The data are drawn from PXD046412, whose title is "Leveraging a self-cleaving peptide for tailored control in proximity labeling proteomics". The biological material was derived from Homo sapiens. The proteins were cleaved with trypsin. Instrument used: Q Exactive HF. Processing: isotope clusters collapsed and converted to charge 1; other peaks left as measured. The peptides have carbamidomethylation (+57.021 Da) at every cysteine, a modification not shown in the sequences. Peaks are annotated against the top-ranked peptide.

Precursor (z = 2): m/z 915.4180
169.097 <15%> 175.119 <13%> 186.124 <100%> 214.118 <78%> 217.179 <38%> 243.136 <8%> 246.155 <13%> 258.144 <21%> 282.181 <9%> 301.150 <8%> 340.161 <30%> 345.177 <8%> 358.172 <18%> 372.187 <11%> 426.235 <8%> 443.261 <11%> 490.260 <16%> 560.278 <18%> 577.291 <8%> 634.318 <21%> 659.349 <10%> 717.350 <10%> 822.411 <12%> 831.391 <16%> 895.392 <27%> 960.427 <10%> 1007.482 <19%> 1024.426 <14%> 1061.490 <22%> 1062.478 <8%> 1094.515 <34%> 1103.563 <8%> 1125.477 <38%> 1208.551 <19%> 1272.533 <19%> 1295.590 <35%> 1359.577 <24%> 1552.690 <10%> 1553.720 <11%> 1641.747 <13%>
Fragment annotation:
* 186.124 = a2
* 214.118 = b2
* 1125.477 = y10
* 340.161 = b4-H2O
* 895.392 = y8
* 1359.577 = y12
* 634.318 = y6
* 258.144 = y2-NH3
* 1272.533 = y11
* 1208.551 = y11-CH4SO
* 358.172 = b4
* 831.391 = y8-CH4SO
* 490.260 = y4
* 1024.426 = y9
* 960.427 = y9-CH4SO
* 717.350 = y7-CH4SO
* 577.291 = y5
* 345.177 = SGIS internal
* 301.150 = b3
Best candidate: NVSGISFTENM[Oxidation]GSSQQK, probability 0.99
Theoretical neutral mass: 1828.8261 Da; Mass error: -2.6 ppm; Bond coverage: 11 of 16; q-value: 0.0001; From protein: E3 SUMO-protein ligase RanBP2 (RANBP2, P49792); Location: 1105-1121; Taxon: Homo sapiens; Neutral mass: 1828.821 Da